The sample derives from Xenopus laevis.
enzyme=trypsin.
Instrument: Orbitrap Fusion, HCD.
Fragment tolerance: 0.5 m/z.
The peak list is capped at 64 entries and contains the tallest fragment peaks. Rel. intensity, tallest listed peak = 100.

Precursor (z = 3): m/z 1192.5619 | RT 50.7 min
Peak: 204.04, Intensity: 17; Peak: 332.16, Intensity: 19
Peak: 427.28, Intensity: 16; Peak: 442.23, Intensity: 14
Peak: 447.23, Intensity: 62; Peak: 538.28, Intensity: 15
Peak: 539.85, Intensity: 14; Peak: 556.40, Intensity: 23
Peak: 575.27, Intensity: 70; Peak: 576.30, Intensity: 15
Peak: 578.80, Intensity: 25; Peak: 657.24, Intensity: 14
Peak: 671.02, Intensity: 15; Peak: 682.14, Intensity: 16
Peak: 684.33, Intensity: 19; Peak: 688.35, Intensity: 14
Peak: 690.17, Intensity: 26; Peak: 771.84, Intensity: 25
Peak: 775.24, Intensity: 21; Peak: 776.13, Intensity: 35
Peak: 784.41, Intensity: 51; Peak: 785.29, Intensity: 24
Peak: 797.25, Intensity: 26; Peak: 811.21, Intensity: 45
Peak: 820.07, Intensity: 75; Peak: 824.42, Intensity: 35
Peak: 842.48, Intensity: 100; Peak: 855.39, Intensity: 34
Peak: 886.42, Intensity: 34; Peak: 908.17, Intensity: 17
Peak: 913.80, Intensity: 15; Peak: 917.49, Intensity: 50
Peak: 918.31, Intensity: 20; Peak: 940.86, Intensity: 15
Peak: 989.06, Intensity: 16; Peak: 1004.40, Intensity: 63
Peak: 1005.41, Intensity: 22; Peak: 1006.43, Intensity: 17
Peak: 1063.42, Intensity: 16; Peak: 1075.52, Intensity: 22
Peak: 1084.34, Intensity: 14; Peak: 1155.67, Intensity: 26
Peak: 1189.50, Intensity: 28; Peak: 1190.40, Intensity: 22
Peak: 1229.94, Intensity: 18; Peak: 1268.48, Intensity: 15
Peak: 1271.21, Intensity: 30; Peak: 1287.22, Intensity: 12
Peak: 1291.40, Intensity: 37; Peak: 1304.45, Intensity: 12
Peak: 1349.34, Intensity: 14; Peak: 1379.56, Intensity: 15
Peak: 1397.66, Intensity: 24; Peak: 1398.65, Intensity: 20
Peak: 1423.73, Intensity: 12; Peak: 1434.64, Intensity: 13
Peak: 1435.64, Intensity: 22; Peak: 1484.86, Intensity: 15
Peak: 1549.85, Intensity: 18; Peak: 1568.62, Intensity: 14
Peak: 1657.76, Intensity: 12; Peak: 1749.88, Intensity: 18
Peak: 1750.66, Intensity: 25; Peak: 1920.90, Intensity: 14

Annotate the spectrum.
204.04 (y2 +GK), 332.16 (y3 +Q), 447.23 (y4 +D), 575.27 (y5 +Q), 688.35 (y6 +I), 917.49 (y9 +GTA), 1004.40 (y10 +S), 1075.52 (y11 +A), 538.28 (y11++), 1189.50 (y12 +N), 1434.64 (y15 +GST), 1549.85 (y16 +D), 1749.88 (y18 +AE), 684.33 (b7), 842.48 (b9 +GT), 1155.67 (b12 +PSE), 1268.48 (b13 +L), 1397.66 (b14 +E), 913.80 (b19++), 1657.76 (y34-H2O++), 824.42 (b9-H2O), 1379.56 (b14-H2O), 1568.62 (b16-NH3), 855.39 (b18-H2O++), 1435.64 (b31-H2O++), 576.30 (y5 13C), 918.31 (y9 13C), 1005.41 (y10 13C), 1190.40 (y12 13C), 1398.65 (b14 13C)

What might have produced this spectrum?
EGGGRNLGTPSELESTAAVAEDGSTNASGTAIQDQGK, 0.99

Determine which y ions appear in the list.
y2, y3, y4, y5, y6, y9, y10, y11, y12, y15, y16 and y18.